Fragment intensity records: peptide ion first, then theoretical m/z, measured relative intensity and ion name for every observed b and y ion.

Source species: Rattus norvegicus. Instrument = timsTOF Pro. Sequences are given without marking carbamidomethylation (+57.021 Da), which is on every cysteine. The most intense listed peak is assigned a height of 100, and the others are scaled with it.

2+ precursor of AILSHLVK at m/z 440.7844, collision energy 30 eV
(359.265 26) y3
(385.245 12) b4
(496.324 30) y4
(522.303 24) b5
(583.356 100) y5
(635.388 19) b6
(696.440 83) y6
(734.456 33) b7
(809.524 21) y7

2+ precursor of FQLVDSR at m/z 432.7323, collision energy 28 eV
(262.151 20) y2
(276.134 7) b2
(377.178 12) y3
(389.218 5) b3
(476.246 25) y4
(589.330 100) y5
(717.389 23) y6

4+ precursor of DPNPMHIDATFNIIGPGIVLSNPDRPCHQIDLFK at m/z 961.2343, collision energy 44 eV
(327.130 4) b3
(403.187 18) b7^2
(407.265 11) y3
(460.700 15) b8^2
(496.219 11) b9^2
(522.292 11) y4
(546.743 24) b10^2
(579.292 8) y9^2
(620.277 18) b11^2
(635.376 7) y5
(657.343 2) y10^2
(677.298 100) b12^2
(692.282 9) b6
(714.856 10) y11^2
(733.840 72) b13^2
(763.383 21) y12^2
(763.435 4) y6
(790.382 8) b14^2
(805.366 22) b7
(818.893 14) b15^2
(820.404 18) y13^2
(863.920 30) y14^2
(895.930 16) b17^2
(920.393 12) b8
(920.462 32) y15^2
(952.472 10) b18^2
(969.996 16) y16^2
(991.430 6) b9
(1026.538 17) y17^2
(1055.049 8) y18^2
(1058.548 9) b20^2
(1060.524 4) y8
(1092.478 26) b10
(1103.576 57) y19^2
(1132.086 76) y20^2
(1157.577 10) y9
(1188.628 10) y21^2
(1239.546 12) b11
(1245.170 12) y22^2
(1302.192 5) y23^2
(1353.589 15) b12
(1466.673 7) b13
(1575.824 10) y28^2
(1579.757 14) b14
(1636.779 2) b15

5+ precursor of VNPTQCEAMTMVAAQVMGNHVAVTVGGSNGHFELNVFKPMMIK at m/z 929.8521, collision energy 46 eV
(540.278 46) b5
(619.331 100) y5
(700.308 61) b6
(829.351 31) b7
(894.494 57) y7
(900.388 38) b8
(946.482 96) y16^2
(1053.037 62) y19^2
(1132.476 66) b10
(1153.095 38) y21^2
(1188.614 62) y22^2

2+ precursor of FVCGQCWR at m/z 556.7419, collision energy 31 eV
(407.175 79) b3
(521.229 48) y3
(592.255 21) b5
(649.287 23) y4
(706.309 85) y5
(752.285 42) b6
(866.340 100) y6
(965.408 36) y7

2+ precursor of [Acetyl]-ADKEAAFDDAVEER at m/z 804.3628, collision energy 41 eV
(229.082 31) b2
(304.162 19) y2
(357.177 20) b3
(433.204 20) y3
(486.219 100) b4
(532.273 21) y4
(557.257 30) b5
(603.310 22) y5
(628.294 72) b6
(718.337 46) y6
(775.362 29) b7
(833.364 67) y7
(890.389 26) b8
(980.432 19) y8
(1005.416 41) b9
(1051.469 38) y9
(1122.506 35) y10
(1175.521 22) b11
(1251.549 4) y11
(1379.644 18) y12

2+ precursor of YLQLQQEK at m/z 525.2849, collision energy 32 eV
(277.155 46) b2
(404.214 14) y3
(405.213 52) b3
(518.297 15) b4
(532.273 100) y4
(645.357 50) y5
(646.356 57) b5
(773.415 67) y6
(774.414 85) b6
(886.499 55) y7

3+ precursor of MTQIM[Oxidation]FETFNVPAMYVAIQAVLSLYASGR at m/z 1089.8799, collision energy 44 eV
(319.172 54) y3
(390.210 44) y4
(553.273 40) y5
(621.273 19) b5
(666.357 71) y6
(753.389 30) y7
(768.342 29) b6
(866.473 100) y8
(955.514 70) y18^2
(965.541 60) y9
(1036.579 45) y10
(1164.637 40) y11
(1348.758 40) y13

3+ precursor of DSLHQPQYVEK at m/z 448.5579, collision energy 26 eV
(269.647 72) y4^2
(276.155 44) y2
(375.224 52) y3
(382.203 75) y6^2
(453.209 30) b4
(514.762 64) y8^2
(538.287 100) y4
(571.304 52) y9^2
(581.268 90) b5
(614.820 43) y10^2
(678.321 42) b6
(763.398 42) y6
(806.379 29) b7
(891.457 29) y7
(969.442 28) b8

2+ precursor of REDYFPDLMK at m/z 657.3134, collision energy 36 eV
(278.153 92) y2
(286.151 59) b2
(391.237 50) y3
(401.178 28) b3
(564.241 69) b4
(603.317 86) y5
(711.310 100) b5
(913.449 43) y7
(923.389 82) b7
(1036.473 26) b8
(1167.514 50) b9

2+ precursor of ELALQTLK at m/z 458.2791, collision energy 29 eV
(243.134 52) b2
(361.245 18) y3
(489.303 77) y4
(602.387 58) y5
(656.361 67) b6
(673.424 100) y6